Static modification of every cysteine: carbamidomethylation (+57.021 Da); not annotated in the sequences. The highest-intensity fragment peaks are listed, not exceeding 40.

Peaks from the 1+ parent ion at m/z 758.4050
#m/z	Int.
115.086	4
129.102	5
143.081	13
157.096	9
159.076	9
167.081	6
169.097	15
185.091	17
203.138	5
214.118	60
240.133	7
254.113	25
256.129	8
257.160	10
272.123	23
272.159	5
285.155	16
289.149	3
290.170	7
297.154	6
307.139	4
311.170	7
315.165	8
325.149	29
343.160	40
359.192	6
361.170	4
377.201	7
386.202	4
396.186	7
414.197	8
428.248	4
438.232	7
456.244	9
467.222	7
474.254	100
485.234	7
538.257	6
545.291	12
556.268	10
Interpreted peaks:
* 115.086 = a2
* 143.081 = b2
* 203.138 = y2
* 214.118 = b3
* 254.113 = int. AAE-H2O
* 257.160 = a4
* 272.123 = int. AAE
* 285.155 = b4
* 343.160 = int. AAAE
* 386.202 = a5
* 396.186 = b5-H2O
* 414.197 = b5
* 456.244 = y5-H2O
* 467.222 = b6-H2O
* 474.254 = y5
* 485.234 = b6
* 538.257 = b7-H2O
* 545.291 = y6
* 556.268 = b7
Best candidate: AAAAEAAAI
Confidence: 98%
Modifications: none; Elemental formula: C32H55N9O12; Calculated mass: 757.3970 Da; Explained intensity: 68%; Cleavages seen: 6 of 8; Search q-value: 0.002; Measured neutral mass: 757.398 Da

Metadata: The sample: organism: Homo sapiens infected with Mycobacterium bovis BCG; strain: THP-1; material: macrophage-like cells (PMA-differentiated); treatment: infection with BCG-GFP; extract: HLA class I-bound peptides (W6/32 immunoprecipitation); fraction: pooled odd HPLC fractions. Protease: none. The mass spectrometer used for acquisition was Orbitrap Fusion Lumos.